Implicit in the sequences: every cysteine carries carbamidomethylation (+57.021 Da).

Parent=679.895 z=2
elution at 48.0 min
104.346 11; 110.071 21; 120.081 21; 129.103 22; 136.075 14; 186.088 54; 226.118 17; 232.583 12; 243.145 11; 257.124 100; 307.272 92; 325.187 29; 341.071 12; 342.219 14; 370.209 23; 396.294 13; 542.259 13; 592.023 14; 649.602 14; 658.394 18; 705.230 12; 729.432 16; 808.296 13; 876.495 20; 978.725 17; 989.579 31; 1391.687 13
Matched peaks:
| m/z | ion |
|---|---|
| 658.394 | y6 |
| 729.432 | y7 |
| 876.495 | y8 |
| 989.579 | y9 |
| 186.088 | b2 |
| 257.124 | b3 |
| 370.209 | b4 |
| 243.145 | internal-NK |
| 120.081 | immonium F |
Matches: {"ANAILFAGQVNKL": 0.99}
Modified residues: none | Elemental formula: C62H103N17O17 | Calculated mass: 1357.7718 Da | Share of listed intensity explained: 45% | Backbone bonds with an ion: 6 of 12 | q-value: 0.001 | Protein match: Putative blood meal-induced serine protease inhibitor (A0A147BWE2) | Position in protein: 380-392 | Neutral mass: 1357.775 Da | Stretches of unproven order: A1-N2, G8-L13

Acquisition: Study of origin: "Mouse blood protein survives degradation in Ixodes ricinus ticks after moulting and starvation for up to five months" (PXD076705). The sample was obtained from Ixodes ricinus. The study asks whether mouse blood proteins taken up by Ixodes ricinus larvae persist through moulting into nymphs and during later starvation, which is relevant to alpha-Gal sensitisation by ticks. Larvae were fed on mice and moulted into nymphs, and pooled nymphs were analysed at 0, 10 and 20 weeks of starvation. Unfed larvae served as the negative control. Recorded for this sample: material: whole tick protein extract (pooled ticks). The digestion used trypsin. MS2 spectra: HCD, acquired on Q Exactive HF.